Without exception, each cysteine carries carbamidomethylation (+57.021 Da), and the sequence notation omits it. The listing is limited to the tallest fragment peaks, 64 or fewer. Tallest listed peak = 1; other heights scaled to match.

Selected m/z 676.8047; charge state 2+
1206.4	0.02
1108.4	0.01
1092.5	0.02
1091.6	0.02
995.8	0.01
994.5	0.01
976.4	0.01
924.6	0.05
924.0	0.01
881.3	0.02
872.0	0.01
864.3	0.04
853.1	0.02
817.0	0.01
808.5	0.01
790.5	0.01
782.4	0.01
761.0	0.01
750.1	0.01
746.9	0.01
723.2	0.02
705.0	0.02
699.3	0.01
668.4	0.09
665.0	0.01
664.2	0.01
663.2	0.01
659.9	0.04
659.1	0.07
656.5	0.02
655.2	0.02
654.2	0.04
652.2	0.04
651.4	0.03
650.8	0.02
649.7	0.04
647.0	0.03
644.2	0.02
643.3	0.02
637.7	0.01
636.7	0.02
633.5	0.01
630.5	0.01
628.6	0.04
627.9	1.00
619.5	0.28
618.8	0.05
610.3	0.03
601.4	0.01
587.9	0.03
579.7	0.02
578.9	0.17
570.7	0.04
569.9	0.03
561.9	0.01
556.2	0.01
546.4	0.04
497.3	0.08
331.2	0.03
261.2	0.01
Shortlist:
* NFS(+79.97)AAKS(+79.97)LLNK	confident
Modified residues: phosphorylation on S3 and phosphorylation on S7; Chemical formula: C53H91N15O22P2; Calculated mass: 1351.5938 Da; Precursor mass error: +0.7 ppm; Intensity explained: 56%; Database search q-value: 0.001; Neutral mass: 1351.595 Da; Residues the ladder does not order: A4-K6, S7-K11
Assigned peaks:
- 331.2: b3-H3PO4
- 497.3: y9-H3PO4^2+
- 546.4: y9^2+
- 619.5: y10^2+
- 627.9: parent-H3PO4^2+
- 654.2: y5
- 655.2: y5 isotope
- 881.3: b8-H3PO4
- 924.6: y8
- 994.5: b9-H3PO4
- 1091.6: y9

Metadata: The biological material was derived from Mus musculus. The study asks whether chitinase-like protein 3 (CHIL3), secreted by endothelial colony-forming cells, acts as a niche factor for neural stem cells. Mouse secondary neurospheres were cultured with recombinant CHIL3 or with control medium plus FGF-2 and EGF for 3 or 7 days, and their phosphoproteomes were compared by label-free nanoLC-MS/MS. The sample: material: secondary neurospheres (neural stem cells). Enzyme used for proteolysis: trypsin. The spectra were recorded on LTQ Orbitrap. Fragments were measured at unit resolution, so match them within 0.5 m/z.